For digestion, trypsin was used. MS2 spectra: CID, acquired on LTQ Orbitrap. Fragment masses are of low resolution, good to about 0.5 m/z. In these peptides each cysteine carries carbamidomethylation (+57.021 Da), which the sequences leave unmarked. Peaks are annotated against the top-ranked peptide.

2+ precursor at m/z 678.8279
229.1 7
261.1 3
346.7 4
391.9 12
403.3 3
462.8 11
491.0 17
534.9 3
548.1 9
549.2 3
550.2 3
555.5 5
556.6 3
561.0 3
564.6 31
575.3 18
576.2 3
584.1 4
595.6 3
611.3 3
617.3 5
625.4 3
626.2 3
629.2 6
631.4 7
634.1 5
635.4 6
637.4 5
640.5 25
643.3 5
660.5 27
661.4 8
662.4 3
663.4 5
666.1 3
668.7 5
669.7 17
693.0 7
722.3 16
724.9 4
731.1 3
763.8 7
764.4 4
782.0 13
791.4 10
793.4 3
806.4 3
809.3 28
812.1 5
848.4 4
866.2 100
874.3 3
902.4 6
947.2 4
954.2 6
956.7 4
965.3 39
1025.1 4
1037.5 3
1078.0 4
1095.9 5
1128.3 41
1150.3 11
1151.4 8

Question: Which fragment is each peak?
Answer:
* 261.1 = y3 +GGK
* 575.3 = y7
* 722.3 = y8 +F
* 809.3 = y9 +S
* 866.2 = y10 +G
* 965.3 = y11 +V
* 1128.3 = y12 +Y
* 564.6 = y12^2
* 229.1 = b2 +VE
* 391.9 = b3 +Y
* 491.0 = b4 +V
* 548.1 = b5 +G
* 782.0 = b7 +SF
* 954.2 = b9 +GD
* 947.2 = y11-H2O
* 617.3 = b6-H2O
* 669.7 = prec-H2O^2
* 549.2 = b5 M+1
* 576.2 = y7 M+1

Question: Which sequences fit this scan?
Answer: VEYVGSFGDAAGGK
Reliability: 99%
Other possibilities: -

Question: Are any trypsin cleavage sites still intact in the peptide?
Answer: No site was missed.